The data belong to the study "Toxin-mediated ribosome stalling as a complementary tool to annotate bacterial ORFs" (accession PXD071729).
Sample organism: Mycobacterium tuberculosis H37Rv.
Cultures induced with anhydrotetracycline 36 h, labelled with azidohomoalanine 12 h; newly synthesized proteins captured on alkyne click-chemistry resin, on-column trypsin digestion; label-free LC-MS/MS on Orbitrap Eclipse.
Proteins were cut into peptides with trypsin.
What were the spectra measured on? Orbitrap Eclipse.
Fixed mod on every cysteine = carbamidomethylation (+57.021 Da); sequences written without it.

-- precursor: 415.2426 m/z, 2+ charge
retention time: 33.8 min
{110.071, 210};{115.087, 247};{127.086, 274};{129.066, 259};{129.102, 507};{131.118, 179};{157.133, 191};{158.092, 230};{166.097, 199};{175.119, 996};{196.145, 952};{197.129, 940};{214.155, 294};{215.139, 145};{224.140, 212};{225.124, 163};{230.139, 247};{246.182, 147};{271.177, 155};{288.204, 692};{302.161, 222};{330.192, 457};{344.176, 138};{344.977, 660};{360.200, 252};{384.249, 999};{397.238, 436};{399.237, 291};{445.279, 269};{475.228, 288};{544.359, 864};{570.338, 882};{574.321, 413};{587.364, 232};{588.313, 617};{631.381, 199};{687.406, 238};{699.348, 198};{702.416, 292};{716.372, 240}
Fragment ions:
mz,ion
129.102,y1-H2O
574.321,y5
445.279,y4
115.087,a2
687.406,y6
246.182,y2
First choice: AALEAQVK
Confidence: 90%
Runners-up: none close
Modified residues: none
Formula: C36H64N10O12
Calculated monoisotopic mass: 828.4705 Da
Precursor error: +0.2 ppm
Source protein: Carboxylic acid reductase (car, Q50631)
Protein positions: 359-366
Protein's organism: Mycobacterium tuberculosis
Precursor neutral mass: 828.471 Da